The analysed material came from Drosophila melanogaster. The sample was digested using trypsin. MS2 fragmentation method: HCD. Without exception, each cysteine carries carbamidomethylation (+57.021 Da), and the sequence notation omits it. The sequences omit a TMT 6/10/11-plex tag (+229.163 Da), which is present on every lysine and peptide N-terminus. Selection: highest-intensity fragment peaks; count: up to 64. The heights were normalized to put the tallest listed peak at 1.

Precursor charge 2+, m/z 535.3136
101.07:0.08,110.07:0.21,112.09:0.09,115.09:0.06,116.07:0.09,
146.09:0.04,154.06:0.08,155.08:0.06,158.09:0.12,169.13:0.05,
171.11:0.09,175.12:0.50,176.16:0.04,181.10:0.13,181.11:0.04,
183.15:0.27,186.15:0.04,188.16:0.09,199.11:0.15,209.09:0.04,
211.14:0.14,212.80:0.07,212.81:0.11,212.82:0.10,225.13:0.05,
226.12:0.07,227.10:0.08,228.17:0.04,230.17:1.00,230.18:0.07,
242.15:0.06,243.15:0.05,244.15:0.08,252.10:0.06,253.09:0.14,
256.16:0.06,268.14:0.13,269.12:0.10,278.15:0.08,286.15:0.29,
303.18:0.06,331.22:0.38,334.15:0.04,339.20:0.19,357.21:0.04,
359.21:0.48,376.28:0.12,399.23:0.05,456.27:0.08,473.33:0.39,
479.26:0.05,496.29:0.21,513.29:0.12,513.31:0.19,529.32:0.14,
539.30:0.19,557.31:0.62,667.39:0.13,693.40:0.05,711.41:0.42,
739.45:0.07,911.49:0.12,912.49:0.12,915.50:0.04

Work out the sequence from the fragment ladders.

For precursor m/z 535.3136 and charge 2+: neutral mass 1068.613 Da.

y ladder (C-terminus first), start = water + proton (19.018):
y1 175.12: +156.10 = R
y2 303.18: +128.06 = Q
y4 513.31: +210.13 = maybe L/I + P; order not shown
y6 711.41: +198.10 = maybe P + T; order not shown
Whole peptide (MH+) minus the last y ion: 358.21 = E with the terminal +229.16

The b ions, taken from the N-terminus, build up from a proton (1.007):
b1 359.21: +358.20 = E with the terminal +229.16
b2 456.27: +97.06 = P
b3 557.31: +101.04 = T

The steps fix EPT<gap 210.13>QR, where a mass stands for residues that they leave open.

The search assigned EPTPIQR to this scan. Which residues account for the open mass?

PI weighs 210.137, for the gap of 210.13.
Peptide mass: 1068.613 Da (calculated).

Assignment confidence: 0.99
Fragment matches: y1 175.12 | y2 303.18 | y4 513.31 | y6 711.41 | b1 359.21 | b2 456.27 | b3 557.31 | y1-NH3 158.09 | y2-NH3 286.15 | y3-NH3 399.23 | y4-NH3 496.29 | y6-H2O 693.40 | b3-H2O 539.30 | a1 331.22 | a3 529.32 | internal PT-CO 171.11 | internal PT-H2O 181.10 | internal PI-CO 183.15 | internal PT 199.11 | internal PI 211.14 | internal IQ 242.15 | internal PIQ 339.20 | immonium Q 101.07 | immonium R-NH3 112.09 | intact tag 230.17